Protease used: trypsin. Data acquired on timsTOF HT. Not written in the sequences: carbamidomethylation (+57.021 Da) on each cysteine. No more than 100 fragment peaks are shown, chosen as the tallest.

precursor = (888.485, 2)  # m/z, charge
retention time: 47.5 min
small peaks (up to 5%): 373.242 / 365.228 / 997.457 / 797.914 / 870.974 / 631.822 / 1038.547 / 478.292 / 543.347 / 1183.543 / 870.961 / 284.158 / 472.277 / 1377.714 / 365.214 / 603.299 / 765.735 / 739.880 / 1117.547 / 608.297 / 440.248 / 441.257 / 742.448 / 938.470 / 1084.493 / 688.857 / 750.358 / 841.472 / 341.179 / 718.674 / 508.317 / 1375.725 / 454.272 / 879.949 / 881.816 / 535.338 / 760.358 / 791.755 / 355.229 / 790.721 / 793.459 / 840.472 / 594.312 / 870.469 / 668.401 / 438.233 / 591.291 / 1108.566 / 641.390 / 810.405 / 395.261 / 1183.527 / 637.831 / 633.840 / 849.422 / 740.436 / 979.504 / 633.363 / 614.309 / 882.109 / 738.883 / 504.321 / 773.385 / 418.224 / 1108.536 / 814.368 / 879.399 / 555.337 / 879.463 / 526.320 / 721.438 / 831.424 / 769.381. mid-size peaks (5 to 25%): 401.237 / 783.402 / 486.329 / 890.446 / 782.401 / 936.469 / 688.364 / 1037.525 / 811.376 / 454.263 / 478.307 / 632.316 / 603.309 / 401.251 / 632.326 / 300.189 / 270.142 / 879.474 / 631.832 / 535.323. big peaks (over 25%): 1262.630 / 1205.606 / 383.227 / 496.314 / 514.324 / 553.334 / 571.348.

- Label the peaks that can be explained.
  y4	504.321
y5	633.363
y7	849.422
y8	936.469
y9	1037.525
y10	1108.566
y11	1205.606
y11(2+)	603.309
y12	1262.630
y12(2+)	631.822
y13	1375.725
y13(2+)	688.364
y14(2+)	738.883
y15(2+)	782.401
b3	300.189
b4	401.237
b5	514.324
b6	571.348
b7	668.401
b9	840.472
y7-H2O	831.424
y11-H2O(2+)	594.312
y15-H2O(2+)	773.385
b4-H2O	383.227
b5-H2O	496.314
b6-H2O	553.334
b8-H2O	721.438
a4	373.242
a5	486.329
a6	543.347
precursor-H2O(2+)	879.474
precursor-NH3(2+)	879.949
y12(2+)+i	632.326

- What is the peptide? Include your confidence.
  IVSTIGPATSSEEMLLK [very high, 99%]

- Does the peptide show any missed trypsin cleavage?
  Zero missed sites.